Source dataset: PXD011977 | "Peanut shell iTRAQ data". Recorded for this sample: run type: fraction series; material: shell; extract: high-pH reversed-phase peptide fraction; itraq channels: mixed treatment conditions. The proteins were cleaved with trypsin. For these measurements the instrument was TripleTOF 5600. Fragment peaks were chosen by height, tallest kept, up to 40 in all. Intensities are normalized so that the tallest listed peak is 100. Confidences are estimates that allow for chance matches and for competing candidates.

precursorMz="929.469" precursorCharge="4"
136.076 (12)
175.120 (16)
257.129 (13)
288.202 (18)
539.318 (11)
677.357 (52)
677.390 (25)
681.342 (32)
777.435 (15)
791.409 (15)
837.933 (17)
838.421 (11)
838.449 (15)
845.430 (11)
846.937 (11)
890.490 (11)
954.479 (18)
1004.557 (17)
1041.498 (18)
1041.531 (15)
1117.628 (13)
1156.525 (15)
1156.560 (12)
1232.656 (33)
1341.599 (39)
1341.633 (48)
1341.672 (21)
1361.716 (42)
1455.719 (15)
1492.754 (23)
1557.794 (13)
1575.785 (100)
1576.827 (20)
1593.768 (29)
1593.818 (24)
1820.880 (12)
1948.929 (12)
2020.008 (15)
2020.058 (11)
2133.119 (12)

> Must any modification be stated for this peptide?
Yes, report an iTRAQ 8-plex tag on the N-terminus.

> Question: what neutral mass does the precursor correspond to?
Neutral mass: 3713.847 Da; formula: (m/z − 1.00728) × 4.

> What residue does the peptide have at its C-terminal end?
That is arginine (R).

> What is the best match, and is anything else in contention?
[iTRAQ8plex]-AYTHINLDEMTVQQALQLGQDSYNPYELR
P(correct): 99%
Not ruled out: n/a

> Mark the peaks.
136.076 immonium Y, 175.120 y1, 288.202 y2, 539.318 b2, 677.357 y5, 681.342 b9^2, 791.409 y6, 837.933 b12-H2O^2, 838.421 b12-NH3^2, 846.937 b12^2, 890.490 b5, 954.479 y7, 1004.557 b6, 1041.498 y8, 1117.628 b7, 1156.525 y9, 1232.656 b8, 1341.599 y11, 1361.716 b9, 1492.754 b10, 1575.785 b11-H2O, 1593.768 b11, 1820.880 b13, 2020.008 b15, 2133.119 b16

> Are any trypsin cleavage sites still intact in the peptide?
The peptide contains none.